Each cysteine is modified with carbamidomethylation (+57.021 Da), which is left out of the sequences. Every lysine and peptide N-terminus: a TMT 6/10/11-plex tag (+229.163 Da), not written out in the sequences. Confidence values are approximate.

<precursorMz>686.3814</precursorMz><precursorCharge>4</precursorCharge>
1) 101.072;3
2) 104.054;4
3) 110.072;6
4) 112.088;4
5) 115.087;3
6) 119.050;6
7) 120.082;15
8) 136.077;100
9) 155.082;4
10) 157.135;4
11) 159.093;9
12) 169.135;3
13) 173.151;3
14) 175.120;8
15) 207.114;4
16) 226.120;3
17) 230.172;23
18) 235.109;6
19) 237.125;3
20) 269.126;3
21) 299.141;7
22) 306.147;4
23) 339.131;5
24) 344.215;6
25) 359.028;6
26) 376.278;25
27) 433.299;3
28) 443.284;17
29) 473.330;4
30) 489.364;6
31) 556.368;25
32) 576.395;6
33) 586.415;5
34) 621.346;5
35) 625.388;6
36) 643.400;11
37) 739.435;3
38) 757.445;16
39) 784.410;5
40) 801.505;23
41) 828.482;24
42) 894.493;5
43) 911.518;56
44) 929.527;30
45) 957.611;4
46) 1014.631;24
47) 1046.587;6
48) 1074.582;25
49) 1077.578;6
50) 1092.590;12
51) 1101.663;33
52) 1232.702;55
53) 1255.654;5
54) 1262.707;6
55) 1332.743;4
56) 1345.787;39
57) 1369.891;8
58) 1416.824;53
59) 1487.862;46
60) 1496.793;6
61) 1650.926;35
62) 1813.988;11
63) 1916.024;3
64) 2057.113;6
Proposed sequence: NVLSNATYYAALMSGRPQSLK (confidence 99%)
PTMs: only the fixed ones | Molecular formula: C116[13C]8H202N30[15N]2O35S | Calculated mass: 2741.4940 Da | Intensity explained: 82% | Bonds covered: 19 of 20 | Observed mass: 2741.496 Da | Order not shown by the fragments: P17-Q18
Interpreted peaks: 101.072 immonium Q; 104.054 immonium M; 112.088 immonium R-NH3; 136.077 immonium Y; 207.114 internal-YA-CO; 226.120 internal-PQ; 230.172 tag ion; 235.109 internal-YA; 306.147 internal-YAA; 344.215 b1; 376.278 y1; 443.284 b2; 489.364 y2; 556.368 b3; 576.395 y3; 625.388 b4-H2O; 643.400 b4; 739.435 b5-H2O; 757.445 b5; 801.505 y5; 828.482 b6; 911.518 b7-H2O; 929.527 b7; 957.611 y6; 1014.631 y7; 1074.582 b8-H2O; 1092.590 b8; 1101.663 y8; 1232.702 y9; 1255.654 b9; 1345.787 y10; 1416.824 y11; 1487.862 y12; 1650.926 y13; 1813.988 y14

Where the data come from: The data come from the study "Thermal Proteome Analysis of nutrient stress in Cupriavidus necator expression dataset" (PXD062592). This sample is of Cupriavidus necator H16 origin. Recorded for this sample: strain: H16; material: cells. The digestion used trypsin. The instrument in this experiment was Q Exactive. Fragments with a clear isotope pattern were recalculated as singly charged ions.